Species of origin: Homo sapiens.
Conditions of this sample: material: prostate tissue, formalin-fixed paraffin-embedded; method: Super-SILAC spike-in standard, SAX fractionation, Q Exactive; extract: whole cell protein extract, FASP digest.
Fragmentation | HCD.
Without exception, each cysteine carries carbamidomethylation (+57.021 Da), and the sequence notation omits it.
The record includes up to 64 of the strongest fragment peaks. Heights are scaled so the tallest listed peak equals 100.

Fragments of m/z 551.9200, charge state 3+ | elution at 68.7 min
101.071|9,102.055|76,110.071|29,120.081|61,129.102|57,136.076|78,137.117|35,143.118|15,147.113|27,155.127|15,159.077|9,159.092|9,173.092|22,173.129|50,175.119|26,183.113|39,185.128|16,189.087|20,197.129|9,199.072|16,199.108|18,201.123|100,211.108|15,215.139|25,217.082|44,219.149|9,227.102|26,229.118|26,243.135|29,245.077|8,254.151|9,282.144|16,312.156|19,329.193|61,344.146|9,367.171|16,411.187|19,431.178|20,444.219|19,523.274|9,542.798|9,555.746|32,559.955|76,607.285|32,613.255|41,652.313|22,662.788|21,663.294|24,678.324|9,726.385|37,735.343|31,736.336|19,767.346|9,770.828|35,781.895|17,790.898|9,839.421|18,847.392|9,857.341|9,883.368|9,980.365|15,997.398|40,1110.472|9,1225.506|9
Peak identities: 367.17 (y3), 523.27 (y4), 652.31 (y5), 767.35 (y6), 997.40 (y8), 1110.47 (y9), 555.75 (y9 2+), 1225.51 (y10), 613.26 (y10 2+), 662.79 (y11 2+), 770.83 (y13 2+), 201.12 (b2), 980.37 (y8-NH3), 183.11 (b2-H2O), 312.16 (b3-H2O), 173.13 (a2), 344.15 (int EVD), 431.18 (int SEVD), 102.06 (E immonium), 110.07 (H immonium), 663.29 (y11 2+ M+1)
Likeliest peptide: LSEVDIDDDERPHN (0.99)
Modifications: none
Chemical formula: C67H104N20O29
Monoisotopic mass: 1652.7278 Da
Source protein: Spliceosome-associated protein CWC27 homolog (CWC27, Q6UX04)
Location: 144-157
Observed mass: 1652.738 Da